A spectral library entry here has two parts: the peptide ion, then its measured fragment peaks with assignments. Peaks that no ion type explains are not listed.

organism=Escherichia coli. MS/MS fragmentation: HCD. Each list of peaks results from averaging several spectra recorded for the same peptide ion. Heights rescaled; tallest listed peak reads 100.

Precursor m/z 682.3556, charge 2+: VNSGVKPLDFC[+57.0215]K
120.0809,35 (immonium F)
129.1024,100 (y1-18)
130.0864,25 (y1-17)
133.0431,23 (immonium C(cam))
147.1128,43 (y1)
186.1234,12 (a2)
197.0913,13 (b2-17)
201.1227,8 (internal-LD-28)
202.0825,15 (internal-NS)
214.1187,36 (b2)
229.1177,8 (internal-LD)
244.1293,7 (internal-SGV)
259.1038,14 (internal-NSG)
289.1320,9 (y2-18)
290.1157,10 (y2-17)
301.1511,7 (b3)
307.1433,44 (y2)
308.1061,10 (internal-FC[+57.0215])
326.1709,14 (internal-PLD)
330.1780,7 (a4)
340.1602,12 (b4-18)
341.1453,14 (b4-17)
358.1724,27 (b4)
429.2437,10 (a5)
454.2095,34 (y3)
457.2397,10 (b5)
473.2389,10 (internal-PLDF)
569.2369,13 (y4)
575.7998,22 (y10(2+))
632.8222,28 (y11(2+))
673.3445,25 (p-18(2+))
761.3601,13 (y6-18)
779.3756,94 (y6)
910.4946,13 (b9)
1150.5901,22 (y10)
Conf.: very high, 99%

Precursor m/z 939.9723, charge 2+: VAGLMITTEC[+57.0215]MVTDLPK
104.0529,16 (immonium M)
129.1024,17 (y1-18)
130.0863,8 (y1-17)
143.1181,26 (a2)
147.1129,19 (y1)
171.1129,39 (b2)
173.1290,8 (internal-VT-28)
183.1129,6 (internal-VT-18)
183.1498,7 (internal-LP-28)
187.1446,7 (internal-IT-28)
197.1286,8 (internal-IT-18)
200.1397,15 (a3)
201.1239,9 (internal-VT)
211.1444,8 (internal-LP)
215.1391,10 (internal-IT)
217.0824,7 (internal-TD)
226.1553,8 (y2-18)
228.1344,100 (b3)
242.1500,39 (internal-AGL)
244.1657,53 (y2)
292.0792,9 (internal-C[+57.0215]M)
302.1530,16 (internal-GLM)
313.2234,47 (a4)
341.2185,32 (b4)
357.2503,15 (y3)
373.1900,28 (internal-AGLM)
444.2646,12 (a5)
472.2634,17 (b5)
573.3227,20 (y5)
672.3929,7 (y6)
963.4705,10 (y8)
1092.5134,10 (y9)
1193.5553,18 (y10)
1294.6061,33 (y11)
Conf.: very high, 99%

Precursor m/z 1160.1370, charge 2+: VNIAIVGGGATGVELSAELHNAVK
214.1195,16 (b2)
229.1562,7 (y2-17)
299.1730,10 (internal-NIA)
327.2045,28 (b3)
398.2425,28 (b4)
412.2569,9 (internal-NIAI)
494.2988,7 (b5-17)
681.4057,6 (y6)
810.4440,6 (y7)
834.4716,8 (b10-18)
852.4856,100 (b10)
896.4703,21 (y19-17(2+))
968.5154,8 (y9)
1081.5995,7 (y10)
1210.6462,9 (y11)
1366.7372,10 (y13)
1467.7826,11 (y14)
1595.8362,7 (y16)
1652.8641,13 (y17)
1709.8862,37 (y18)
1808.9619,23 (y19)
Conf.: very high, 98%

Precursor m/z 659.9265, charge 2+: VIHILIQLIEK
101.0713,10 (immonium Q)
102.0553,6 (immonium E)
110.0716,100 (immonium H)
129.1025,32 (y1-18)
130.0865,20 (y1-17)
147.1129,32 (y1)
185.1650,34 (a2)
213.1600,7 (b2)
215.1393,7 (internal-IE-28)
225.1235,11 (internal-IE-18)
243.1339,5 (internal-IE)
258.1449,30 (y2-18)
276.1557,25 (y2)
332.2083,11 (b3-18)
350.2189,97 (b3)
389.2398,15 (y3)
435.3085,5 (a4)
463.3030,25 (b4)
502.3242,12 (y4)
553.8507,61 (y9(2+))
576.3873,19 (b5)
610.3924,5 (y10(2+))
613.3572,6 (y5-17)
630.3827,12 (y5)
689.4711,12 (b6)
743.4671,21 (y6)
817.5302,16 (b7)
856.5502,62 (y7)
930.6149,11 (b8)
969.6357,38 (y8)
1106.6957,14 (y9)
Conf.: very high, 99%

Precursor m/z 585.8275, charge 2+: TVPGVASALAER
102.0550,10 (immonium E)
112.0870,8 (immonium R-17)
127.0868,15 (internal-PG-28)
129.1024,91 (internal-GV-28)
143.1181,8 (internal-VA-28)
155.0817,100 (internal-PG)
157.0973,6 (internal-GV)
158.0926,12 (y1-17)
169.1337,9 (internal-VP-28)
171.1129,10 (internal-VA)
173.0925,11 (internal-AE-28)
173.1286,91 (a2)
175.1191,80 (y1)
197.1286,7 (internal-VP)
201.0871,9 (internal-AE)
201.1236,32 (b2)
325.1873,16 (internal-PGVA)
358.1727,8 (y3-17)
375.1992,9 (y3)
485.7698,12 (y10(2+))
488.2828,13 (y4)
559.3207,21 (y5)
646.3524,60 (y6)
717.3888,95 (y7)
816.4581,32 (y8)
873.4793,97 (y9)
970.5323,66 (y10)
Conf.: very high, 99%